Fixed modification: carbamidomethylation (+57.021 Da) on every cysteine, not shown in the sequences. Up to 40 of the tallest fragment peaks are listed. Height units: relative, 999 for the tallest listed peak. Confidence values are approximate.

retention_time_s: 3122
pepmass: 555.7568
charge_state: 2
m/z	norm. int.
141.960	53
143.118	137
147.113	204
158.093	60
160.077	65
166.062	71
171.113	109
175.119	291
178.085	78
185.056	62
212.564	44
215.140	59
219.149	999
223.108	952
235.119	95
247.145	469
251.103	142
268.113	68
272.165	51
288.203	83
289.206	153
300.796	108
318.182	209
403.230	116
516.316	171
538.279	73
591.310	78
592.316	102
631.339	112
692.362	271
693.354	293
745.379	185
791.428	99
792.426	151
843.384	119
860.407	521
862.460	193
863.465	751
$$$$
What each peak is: 175.119 y1 +R, 403.230 y3 +VE, 516.316 y4 +L, 631.339 y5 +D, 745.379 y6 +N, 860.407 y7 +D, 251.103 b2 +SY, 158.093 y1-NH3, 843.384 y7-NH3, 223.108 a2
Peptide call: SYDNDLVER 99%
PTMs: none
Formula: C46H71N13O19
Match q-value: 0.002
Taxon: Rattus norvegicus
Neutral mass: 1109.499 Da
Cleavage: one end was not made by the enzyme

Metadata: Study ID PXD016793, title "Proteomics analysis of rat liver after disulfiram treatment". The sample was taken from Rattus norvegicus. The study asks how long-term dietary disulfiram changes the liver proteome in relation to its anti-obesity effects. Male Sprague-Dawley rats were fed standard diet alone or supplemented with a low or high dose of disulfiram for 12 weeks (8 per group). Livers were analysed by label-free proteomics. Sample details: strain: Sprague-Dawley; material: liver; treatment: none (standard diet alone); dose: 0 mg/kg body weight; medium: standard diet; time: 12 weeks. Protein digestion was performed with trypsin. Fragment spectra were generated by HCD and measured on Q Exactive.